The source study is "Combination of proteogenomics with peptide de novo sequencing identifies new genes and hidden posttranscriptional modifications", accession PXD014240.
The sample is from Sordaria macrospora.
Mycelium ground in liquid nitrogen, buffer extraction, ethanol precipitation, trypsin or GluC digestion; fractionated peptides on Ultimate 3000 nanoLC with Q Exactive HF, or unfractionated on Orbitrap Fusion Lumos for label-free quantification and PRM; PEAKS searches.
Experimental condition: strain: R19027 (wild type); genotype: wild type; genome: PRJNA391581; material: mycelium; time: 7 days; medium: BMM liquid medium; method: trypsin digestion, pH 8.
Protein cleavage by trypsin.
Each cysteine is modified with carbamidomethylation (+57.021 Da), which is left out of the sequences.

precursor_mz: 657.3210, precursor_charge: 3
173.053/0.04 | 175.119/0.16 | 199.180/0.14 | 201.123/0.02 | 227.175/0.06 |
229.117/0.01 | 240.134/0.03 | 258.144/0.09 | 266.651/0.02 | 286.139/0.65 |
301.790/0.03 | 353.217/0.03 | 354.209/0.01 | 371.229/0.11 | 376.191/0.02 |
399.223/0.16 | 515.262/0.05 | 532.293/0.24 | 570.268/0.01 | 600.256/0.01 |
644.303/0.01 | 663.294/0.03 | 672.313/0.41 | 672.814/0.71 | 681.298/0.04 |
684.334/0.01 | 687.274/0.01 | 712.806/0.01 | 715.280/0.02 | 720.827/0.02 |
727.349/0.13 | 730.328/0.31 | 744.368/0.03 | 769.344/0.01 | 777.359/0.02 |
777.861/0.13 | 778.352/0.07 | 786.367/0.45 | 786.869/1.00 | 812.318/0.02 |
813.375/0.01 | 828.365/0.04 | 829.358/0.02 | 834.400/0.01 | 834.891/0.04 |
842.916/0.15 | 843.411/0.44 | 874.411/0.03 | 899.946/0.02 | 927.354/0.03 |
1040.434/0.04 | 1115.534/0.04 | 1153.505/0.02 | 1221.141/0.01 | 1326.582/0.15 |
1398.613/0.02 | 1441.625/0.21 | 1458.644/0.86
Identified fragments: 175.119 (y1); 532.293 (y4); 266.651 (y4++); 744.368 (y6); 1115.534 (y9); 672.313 (y12++); 1458.644 (y13); 786.367 (y14++); 842.916 (y15++); 173.053 (b2); 286.139 (b3); 399.223 (b4); 515.262 (y4-NH3); 727.349 (y6-NH3); 874.411 (y7-NH3); 1326.582 (y12-NH3); 1441.625 (y13-NH3); 720.827 (y13-H2O++); 777.359 (y14-H2O++); 777.861 (y14-NH3++); 834.400 (y15-NH3++); 258.144 (a3); 371.229 (a4); 199.180 (int. II-CO); 201.123 (int. DI-CO); 227.175 (int. II); 229.117 (int. DI)
Possible identities:
  GDIIIDGGNSHFPDSNRR (99%)
Precursor mass error: +0.5 ppm; Matched intensity: 59%; Bond coverage: 9 of 17; From protein: 6-phosphogluconate dehydrogenase, decarboxylating (SMACR_02832, A0A8S9A005); Taxon: Sordaria macrospora